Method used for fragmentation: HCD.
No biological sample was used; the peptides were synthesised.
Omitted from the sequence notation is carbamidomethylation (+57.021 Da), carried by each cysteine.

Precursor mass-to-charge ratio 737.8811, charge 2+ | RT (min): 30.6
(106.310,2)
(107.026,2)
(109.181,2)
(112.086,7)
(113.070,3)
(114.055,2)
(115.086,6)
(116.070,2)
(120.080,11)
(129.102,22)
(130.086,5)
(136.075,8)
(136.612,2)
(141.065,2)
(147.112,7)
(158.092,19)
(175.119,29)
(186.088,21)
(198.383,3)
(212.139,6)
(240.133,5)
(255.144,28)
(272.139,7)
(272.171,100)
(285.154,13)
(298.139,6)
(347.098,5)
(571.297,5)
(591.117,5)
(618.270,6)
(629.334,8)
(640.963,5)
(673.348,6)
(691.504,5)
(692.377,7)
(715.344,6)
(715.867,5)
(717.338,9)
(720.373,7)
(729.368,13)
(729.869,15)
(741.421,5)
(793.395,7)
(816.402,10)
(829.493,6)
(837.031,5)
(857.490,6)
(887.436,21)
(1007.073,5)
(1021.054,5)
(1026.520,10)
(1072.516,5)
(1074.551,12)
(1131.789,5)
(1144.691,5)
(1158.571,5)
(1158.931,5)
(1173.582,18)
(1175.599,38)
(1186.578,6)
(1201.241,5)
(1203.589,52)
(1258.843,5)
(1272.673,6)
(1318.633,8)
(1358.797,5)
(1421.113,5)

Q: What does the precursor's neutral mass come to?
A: (m/z − 1.00728) × 2 = 1473.748 Da.

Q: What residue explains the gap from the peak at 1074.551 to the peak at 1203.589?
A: Observed 129.038, residue mass 129.043, matched to glutamate (E).

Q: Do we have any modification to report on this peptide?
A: No, none.

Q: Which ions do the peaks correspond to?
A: y2 = 272.171, b11 = 1203.589, a11 = 1175.599, y1 = 175.119, y2-NH3 = 255.144, y8 = 887.436, b2 = 186.088, a2 = 158.092, y10-NH3 = 1173.582, precursor-NH3 2+ isotope = 729.869, precursor-NH3 2+ = 729.368, b3 = 285.154, b10 = 1074.551, F immonium = 120.080, y9-NH3 = 1026.520, y7 = 816.402, y6 = 717.338, R-NH3 immonium = 112.086, b8 = 857.490, b11-NH3 = 1186.578, y5 = 618.270, b5-NH3 = 571.297

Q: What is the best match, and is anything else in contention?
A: NAVFRAVVCGEPR (firm)

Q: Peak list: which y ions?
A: y1, y2, y5, y6, y7 and y8.

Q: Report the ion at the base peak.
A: m/z 272.171 = y2; the last 2 residues (PR), charge 1+.

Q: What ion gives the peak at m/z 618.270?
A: Assignment for m/z 618.270: y5, i.e. the last 5 residues (CGEPR), charge 1+.